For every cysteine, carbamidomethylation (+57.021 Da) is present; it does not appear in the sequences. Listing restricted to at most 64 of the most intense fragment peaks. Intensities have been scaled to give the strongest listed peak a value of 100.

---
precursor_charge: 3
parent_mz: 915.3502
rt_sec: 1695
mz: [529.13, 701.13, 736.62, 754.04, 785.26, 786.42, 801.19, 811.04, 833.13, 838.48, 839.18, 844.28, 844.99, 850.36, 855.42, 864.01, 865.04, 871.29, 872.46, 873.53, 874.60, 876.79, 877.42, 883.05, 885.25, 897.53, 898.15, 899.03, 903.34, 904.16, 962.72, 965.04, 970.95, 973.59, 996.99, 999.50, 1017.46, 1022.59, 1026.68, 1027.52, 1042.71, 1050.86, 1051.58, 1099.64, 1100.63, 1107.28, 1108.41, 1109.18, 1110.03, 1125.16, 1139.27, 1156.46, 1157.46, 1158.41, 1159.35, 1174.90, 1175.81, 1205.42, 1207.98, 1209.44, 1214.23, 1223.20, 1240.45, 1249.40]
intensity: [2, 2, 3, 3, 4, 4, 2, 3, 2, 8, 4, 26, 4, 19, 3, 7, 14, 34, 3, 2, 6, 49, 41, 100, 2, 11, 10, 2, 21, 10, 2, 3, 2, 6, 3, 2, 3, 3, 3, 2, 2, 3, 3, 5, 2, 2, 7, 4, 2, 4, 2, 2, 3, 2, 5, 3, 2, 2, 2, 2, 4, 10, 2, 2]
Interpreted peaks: 883.05 = precursor-98^3, 871.29 = b23^3, 903.34 = b8, 850.36 = b15^2, 904.16 = b8 13C, 1223.20 = b22^2, 1108.41 = b20^2, 973.59 = b18-98^2, 1022.59 = b18^2, 1017.46 = b9, 1157.46 = b11-18, 529.13 = y4
Potential peptides: {"ESDTKNEVNGTS(ph)EDIKSEGDTQS(ph)N": "weak", "ESDTKNEVNGTSEDIKS(ph)EGDTQS(ph)N": "very weak", "ESDTKNEVNGT(ph)SEDIKSEGDTQS(ph)N": "very weak"}
Positional isomers that this scan does not fully resolve.
Protein match: Luc7-like protein 3 (Luc7l3, Q5SUF2); Position in protein: 409-432; Protein's organism: Mus musculus

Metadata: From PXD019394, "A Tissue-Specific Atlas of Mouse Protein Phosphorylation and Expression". The sample comes from Mus musculus. Conditions of this sample: run type: fraction series; material: testis; extract: phosphopeptides, SCX-IMAC enrichment; fraction: 6. enzyme=trypsin. MS instrument: LTQ Orbitrap | fragmentation: CID. Fragment tolerance: 0.5 m/z.